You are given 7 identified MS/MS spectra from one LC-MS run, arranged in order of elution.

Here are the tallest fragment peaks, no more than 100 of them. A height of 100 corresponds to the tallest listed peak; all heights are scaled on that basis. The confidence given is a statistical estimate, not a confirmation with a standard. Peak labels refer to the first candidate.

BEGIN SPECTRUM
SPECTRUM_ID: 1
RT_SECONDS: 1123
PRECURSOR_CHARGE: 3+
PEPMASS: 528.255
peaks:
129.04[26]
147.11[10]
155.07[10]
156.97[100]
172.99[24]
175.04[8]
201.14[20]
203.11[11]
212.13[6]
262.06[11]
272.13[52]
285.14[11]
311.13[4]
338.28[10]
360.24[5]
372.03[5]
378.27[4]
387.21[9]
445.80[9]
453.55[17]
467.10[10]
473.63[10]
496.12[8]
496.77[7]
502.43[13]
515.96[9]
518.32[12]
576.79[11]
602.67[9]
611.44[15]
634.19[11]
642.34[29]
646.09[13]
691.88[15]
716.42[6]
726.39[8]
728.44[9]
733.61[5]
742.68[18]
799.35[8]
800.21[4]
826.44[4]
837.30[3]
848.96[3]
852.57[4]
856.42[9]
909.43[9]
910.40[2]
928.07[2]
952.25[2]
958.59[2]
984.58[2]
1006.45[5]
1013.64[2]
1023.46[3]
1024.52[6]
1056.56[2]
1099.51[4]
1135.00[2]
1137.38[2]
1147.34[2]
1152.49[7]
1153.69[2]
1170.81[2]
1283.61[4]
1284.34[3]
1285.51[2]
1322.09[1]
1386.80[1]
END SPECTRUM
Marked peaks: y1 = 175.04, y2 = 338.28, y3 = 467.10, y6 = 852.57, y6^3+ = 285.14, y7 = 909.43, y8 = 1023.46, y9 = 1152.49, y9^2+ = 576.79, y10 = 1283.61, y10^2+ = 642.34, y11^2+ = 691.88, y12^2+ = 742.68, b2 = 201.14, y1-H2O = 156.97, y8-NH3 = 1006.45, b10-NH3 = 1099.51, a2 = 172.99, a3 = 272.13, y7 iso1 = 910.40, y9 iso1 = 1153.69
Candidate sequences:
1. VTVMENGEKQEYR - 0.99
Modified residues: none
Share of listed intensity explained: 52%
Observed mass: 1581.743 Da

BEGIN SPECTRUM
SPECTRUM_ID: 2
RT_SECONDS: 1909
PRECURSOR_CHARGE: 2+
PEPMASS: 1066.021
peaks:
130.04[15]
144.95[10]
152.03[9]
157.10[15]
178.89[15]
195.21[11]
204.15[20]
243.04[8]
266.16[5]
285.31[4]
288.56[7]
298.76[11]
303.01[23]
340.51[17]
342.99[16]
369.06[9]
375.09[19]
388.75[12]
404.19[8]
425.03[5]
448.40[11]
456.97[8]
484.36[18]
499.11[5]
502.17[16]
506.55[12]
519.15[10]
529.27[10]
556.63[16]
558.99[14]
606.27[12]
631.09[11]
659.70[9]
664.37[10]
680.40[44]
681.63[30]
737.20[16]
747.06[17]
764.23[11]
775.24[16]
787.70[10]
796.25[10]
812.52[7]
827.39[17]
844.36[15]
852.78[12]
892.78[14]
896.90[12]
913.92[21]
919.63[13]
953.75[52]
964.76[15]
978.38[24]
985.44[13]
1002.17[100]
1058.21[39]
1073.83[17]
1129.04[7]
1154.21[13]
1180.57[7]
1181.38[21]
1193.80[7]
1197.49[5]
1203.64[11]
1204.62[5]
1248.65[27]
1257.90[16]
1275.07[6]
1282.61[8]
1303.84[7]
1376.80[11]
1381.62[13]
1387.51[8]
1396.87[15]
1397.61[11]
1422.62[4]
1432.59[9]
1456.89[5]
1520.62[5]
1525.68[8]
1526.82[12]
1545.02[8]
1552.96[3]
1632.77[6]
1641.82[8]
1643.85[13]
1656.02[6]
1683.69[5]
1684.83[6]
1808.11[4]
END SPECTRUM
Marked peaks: y2 = 303.01, y4 = 519.15, y5 = 606.27, y8 = 919.63, y11 = 1203.64, y12^2+ = 680.40, y15 = 1632.77, b2 = 144.95, b5 = 499.11, b14 = 1396.87, b15 = 1525.68, y1-H2O = 157.10, y2-H2O = 285.31, y4-NH3 = 502.17, b4-NH3 = 369.06, y11 iso1 = 1204.62
Candidate sequences:
1. SGQILASDRLNGPSESSEQR - 0.90
Modified residues: none
Share of listed intensity explained: 17%
Observed mass: 2130.027 Da

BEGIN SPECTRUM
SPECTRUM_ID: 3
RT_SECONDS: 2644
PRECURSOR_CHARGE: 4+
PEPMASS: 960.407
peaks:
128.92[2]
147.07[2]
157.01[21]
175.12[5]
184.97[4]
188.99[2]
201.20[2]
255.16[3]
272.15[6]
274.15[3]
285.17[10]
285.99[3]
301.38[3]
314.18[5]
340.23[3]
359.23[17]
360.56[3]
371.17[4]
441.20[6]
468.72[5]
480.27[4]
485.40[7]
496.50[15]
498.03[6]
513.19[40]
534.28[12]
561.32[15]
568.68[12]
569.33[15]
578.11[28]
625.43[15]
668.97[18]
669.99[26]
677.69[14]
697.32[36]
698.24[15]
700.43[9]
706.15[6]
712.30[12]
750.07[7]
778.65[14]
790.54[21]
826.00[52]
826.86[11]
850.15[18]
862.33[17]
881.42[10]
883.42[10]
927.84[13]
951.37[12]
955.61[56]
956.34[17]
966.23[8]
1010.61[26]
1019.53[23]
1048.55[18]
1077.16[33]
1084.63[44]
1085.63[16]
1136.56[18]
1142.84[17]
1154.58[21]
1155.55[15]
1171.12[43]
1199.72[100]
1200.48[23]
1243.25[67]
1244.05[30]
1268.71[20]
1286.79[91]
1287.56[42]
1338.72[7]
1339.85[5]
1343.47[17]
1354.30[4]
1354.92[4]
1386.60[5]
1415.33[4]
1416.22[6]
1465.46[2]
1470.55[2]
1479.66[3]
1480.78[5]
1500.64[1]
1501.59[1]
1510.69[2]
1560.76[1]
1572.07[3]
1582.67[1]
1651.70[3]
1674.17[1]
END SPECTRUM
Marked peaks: y1 = 175.12, y2 = 272.15, y3 = 359.23, y5 = 561.32, y8 = 862.33, y14^2+ = 790.54, y15^2+ = 826.00, y16^2+ = 883.42, y18^2+ = 955.61, y19^2+ = 1019.53, y20^2+ = 1077.16, y21^2+ = 1142.84, y22^2+ = 1171.12, y23^2+ = 1199.72, y24^2+ = 1243.25, y25^2+ = 1286.79, y26^2+ = 1343.47, y27^2+ = 1386.60, y28^2+ = 1415.33, y29^2+ = 1479.66, y31^3+ = 1048.55, b2 = 285.17, b4 = 513.19, b6 = 697.32, b8 = 881.42, b8^2+ = 441.20, b10^2+ = 534.28, b11 = 1154.58, b11^2+ = 578.11, b13^2+ = 677.69, b15^2+ = 750.07, b16^2+ = 778.65, y1-H2O = 157.01, y2-NH3 = 255.16, b11-H2O = 1136.56, b9 or y19-H2O^2+ = 1010.61, b6 iso1 = 698.24, b11 iso1 = 1155.55
Candidate sequences:
1. RQPMPSPSEGSLSSGGMDQGSDAPARDYDGEDSDSPR - 0.99
Modified residues: none
Share of listed intensity explained: 65%
Observed mass: 3837.599 Da

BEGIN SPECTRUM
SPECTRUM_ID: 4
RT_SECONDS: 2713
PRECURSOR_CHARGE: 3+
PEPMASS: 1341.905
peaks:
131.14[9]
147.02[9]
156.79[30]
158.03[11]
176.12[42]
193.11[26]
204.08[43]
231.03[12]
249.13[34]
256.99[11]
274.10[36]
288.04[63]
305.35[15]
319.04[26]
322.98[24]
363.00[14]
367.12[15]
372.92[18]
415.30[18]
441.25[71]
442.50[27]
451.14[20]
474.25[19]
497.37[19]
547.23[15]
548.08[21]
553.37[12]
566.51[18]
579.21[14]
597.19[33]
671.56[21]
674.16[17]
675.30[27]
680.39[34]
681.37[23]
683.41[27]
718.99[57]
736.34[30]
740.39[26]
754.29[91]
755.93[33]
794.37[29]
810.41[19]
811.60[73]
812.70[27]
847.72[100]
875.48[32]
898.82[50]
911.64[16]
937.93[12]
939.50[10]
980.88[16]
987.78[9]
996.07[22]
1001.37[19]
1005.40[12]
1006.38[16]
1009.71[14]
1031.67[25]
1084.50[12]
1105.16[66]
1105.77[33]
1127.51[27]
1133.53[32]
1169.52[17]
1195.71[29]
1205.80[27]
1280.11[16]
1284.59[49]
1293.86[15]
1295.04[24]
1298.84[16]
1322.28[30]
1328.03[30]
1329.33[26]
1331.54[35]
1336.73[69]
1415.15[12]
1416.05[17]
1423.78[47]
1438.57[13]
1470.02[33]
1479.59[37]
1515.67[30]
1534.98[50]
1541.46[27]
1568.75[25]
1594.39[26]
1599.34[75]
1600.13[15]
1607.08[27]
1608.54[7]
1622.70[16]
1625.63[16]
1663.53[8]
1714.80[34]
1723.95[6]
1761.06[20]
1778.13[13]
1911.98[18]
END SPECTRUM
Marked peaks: y1 = 147.02, y2 = 204.08, y3 = 319.04, y5 = 547.23, y5^2+ = 274.10, y8 = 875.48, y10 = 1133.53, y13^2+ = 718.99, y14^2+ = 754.29, y15 = 1622.70, y22^2+ = 1105.16, y23^2+ = 1169.52, y25^2+ = 1284.59, y26^2+ = 1328.03, y28^2+ = 1415.15, y29^2+ = 1479.59, y31^2+ = 1607.08, y32^2+ = 1663.53, y34^2+ = 1778.13, b2 = 249.13, b5 = 597.19, b8 = 939.50, b10 = 1195.71, b25^2+ = 1295.04, b2-H2O = 231.03, b3-H2O = 288.04, b4-H2O = 451.14, b5-H2O = 579.21, b7-NH3 = 794.37, b13-H2O = 1438.57, b14-NH3 = 1568.75, b26-H2O^2+ = 1329.33, y12^2+ or y20^3+ = 675.30, b7 or y15^2+ = 811.60
Candidate sequences:
1. FTGYQTIQQQSSSETEGEGGNTADASSEEEGDRVEDGK - 0.99
Modified residues: none
Share of listed intensity explained: 38%
Observed mass: 4022.693 Da

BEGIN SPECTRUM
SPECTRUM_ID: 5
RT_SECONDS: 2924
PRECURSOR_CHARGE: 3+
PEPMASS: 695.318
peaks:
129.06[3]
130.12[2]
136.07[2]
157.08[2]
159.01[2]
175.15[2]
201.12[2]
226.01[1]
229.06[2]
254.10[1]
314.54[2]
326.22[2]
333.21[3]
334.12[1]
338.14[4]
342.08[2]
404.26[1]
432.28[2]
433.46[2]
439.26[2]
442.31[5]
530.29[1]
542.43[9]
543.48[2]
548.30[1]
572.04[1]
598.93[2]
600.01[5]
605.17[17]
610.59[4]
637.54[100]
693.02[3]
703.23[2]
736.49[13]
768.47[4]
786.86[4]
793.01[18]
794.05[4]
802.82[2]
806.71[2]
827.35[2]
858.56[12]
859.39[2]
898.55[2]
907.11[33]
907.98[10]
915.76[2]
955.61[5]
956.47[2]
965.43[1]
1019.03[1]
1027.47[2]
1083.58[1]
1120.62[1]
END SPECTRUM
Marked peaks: y2 = 338.14, y6^2+ = 442.31, y8^2+ = 542.43, y9^2+ = 600.01, y11^2+ = 693.02, y12^2+ = 736.49, y13^2+ = 793.01, y14^2+ = 858.56, y15^2+ = 907.11, y15^3+ = 605.17, y16^3+ = 637.54, imm Y = 136.07
Candidate sequences:
1. SSPPMLSADDAEYPREYR - 0.99
Modified residues: none
Share of listed intensity explained: 70%
Observed mass: 2082.932 Da

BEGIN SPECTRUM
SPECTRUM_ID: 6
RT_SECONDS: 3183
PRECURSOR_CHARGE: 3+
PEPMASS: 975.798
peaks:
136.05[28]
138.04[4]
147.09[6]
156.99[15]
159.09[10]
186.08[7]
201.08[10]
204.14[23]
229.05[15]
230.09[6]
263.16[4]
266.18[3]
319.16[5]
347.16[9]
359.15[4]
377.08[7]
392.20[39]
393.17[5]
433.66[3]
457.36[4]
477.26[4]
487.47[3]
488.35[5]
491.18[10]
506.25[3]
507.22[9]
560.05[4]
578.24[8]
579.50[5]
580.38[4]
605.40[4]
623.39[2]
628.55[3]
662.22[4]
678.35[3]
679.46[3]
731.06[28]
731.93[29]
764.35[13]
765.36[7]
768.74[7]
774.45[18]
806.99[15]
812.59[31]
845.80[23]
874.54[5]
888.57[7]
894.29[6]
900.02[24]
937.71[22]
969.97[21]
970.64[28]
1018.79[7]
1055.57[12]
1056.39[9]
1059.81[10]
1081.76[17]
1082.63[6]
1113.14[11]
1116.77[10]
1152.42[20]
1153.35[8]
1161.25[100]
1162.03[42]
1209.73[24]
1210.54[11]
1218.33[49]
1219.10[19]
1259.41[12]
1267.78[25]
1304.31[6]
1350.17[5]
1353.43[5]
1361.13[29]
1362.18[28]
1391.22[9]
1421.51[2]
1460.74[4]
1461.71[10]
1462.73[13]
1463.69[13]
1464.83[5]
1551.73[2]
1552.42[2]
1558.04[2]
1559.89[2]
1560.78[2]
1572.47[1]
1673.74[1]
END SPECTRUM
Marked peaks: y1 = 147.09, y2 = 204.14, y3 = 319.16, y5 = 507.22, y7 = 764.35, y11^2+ = 623.39, y14 = 1559.89, y19^2+ = 1055.57, y21^2+ = 1161.25, y21^3+ = 774.45, y22^2+ = 1218.33, y22^3+ = 812.59, y23^2+ = 1267.78, y23^3+ = 845.80, y24^3+ = 900.02, y25^3+ = 937.71, b2 = 229.05, b3 = 392.20, b4 = 491.18, b5 = 605.40, b8^2+ = 477.26, b10 = 1152.42, b14 = 1551.73, b19^2+ = 1081.76, b23^2+ = 1304.31, y2-H2O = 186.08, y4-NH3 = 359.15, a2 = 201.08, precursor-H2O^3+ = 969.97, imm Y = 136.05, b3 iso1 = 393.17, y7 iso1 = 765.36, b10 iso1 = 1153.35, y14 iso1 = 1560.78
Candidate sequences:
1. DLYVNPNHQATLGQERLPDQEMGDGK - 0.99
Modified residues: none
Share of listed intensity explained: 52%
Observed mass: 2924.372 Da

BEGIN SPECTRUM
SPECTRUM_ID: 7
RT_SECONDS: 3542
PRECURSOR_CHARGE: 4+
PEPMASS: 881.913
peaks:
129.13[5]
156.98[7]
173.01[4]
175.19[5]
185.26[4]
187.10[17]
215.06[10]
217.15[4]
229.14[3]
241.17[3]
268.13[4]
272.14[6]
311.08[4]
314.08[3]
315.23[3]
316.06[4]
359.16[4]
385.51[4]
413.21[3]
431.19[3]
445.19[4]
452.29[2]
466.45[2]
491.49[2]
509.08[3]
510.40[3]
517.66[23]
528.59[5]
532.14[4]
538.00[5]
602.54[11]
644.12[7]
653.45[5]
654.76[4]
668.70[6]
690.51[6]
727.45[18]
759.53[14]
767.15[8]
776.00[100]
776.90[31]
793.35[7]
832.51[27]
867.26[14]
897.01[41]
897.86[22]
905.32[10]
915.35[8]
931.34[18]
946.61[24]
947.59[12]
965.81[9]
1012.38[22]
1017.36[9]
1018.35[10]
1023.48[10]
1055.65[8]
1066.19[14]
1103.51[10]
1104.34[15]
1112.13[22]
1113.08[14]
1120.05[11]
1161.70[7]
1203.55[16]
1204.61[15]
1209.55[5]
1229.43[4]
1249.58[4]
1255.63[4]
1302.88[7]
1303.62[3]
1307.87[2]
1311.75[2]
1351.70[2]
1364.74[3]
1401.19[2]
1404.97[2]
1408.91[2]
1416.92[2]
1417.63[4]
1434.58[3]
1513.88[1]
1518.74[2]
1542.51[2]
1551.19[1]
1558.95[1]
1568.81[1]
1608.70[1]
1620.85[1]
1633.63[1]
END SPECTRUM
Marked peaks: y1 = 175.19, y4 = 517.66, y12^2+ = 727.45, y13^2+ = 776.00, y14^2+ = 832.51, y15^2+ = 897.01, y16^2+ = 946.61, y19^2+ = 1112.13, y20^2+ = 1161.70, b7 = 759.53, b9 = 1017.36, b10^2+ = 538.00, b11 = 1203.55, b12 = 1302.88, b13 = 1417.63, b16^2+ = 867.26, b17^2+ = 931.34, b11^2+ or a6 = 602.54, y19-H2O^2+ or y19-NH3^2+ = 1103.51, b11 iso1 = 1204.61
Candidate sequences:
1. RGISSEEEEGEVDSEVELPPSQRWPQGPNMR - 0.99
Modified residues: none
Share of listed intensity explained: 49%
Observed mass: 3523.623 Da

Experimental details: Sample origin: Mus musculus. Recorded for this sample: strain: Swiss; material: brain synaptic membrane fraction; time: postnatal day 15. Digestion was done with trypsin. Which instrument and fragmentation? Orbitrap Fusion and HCD. Expect fragment mass errors of up to 0.5 m/z.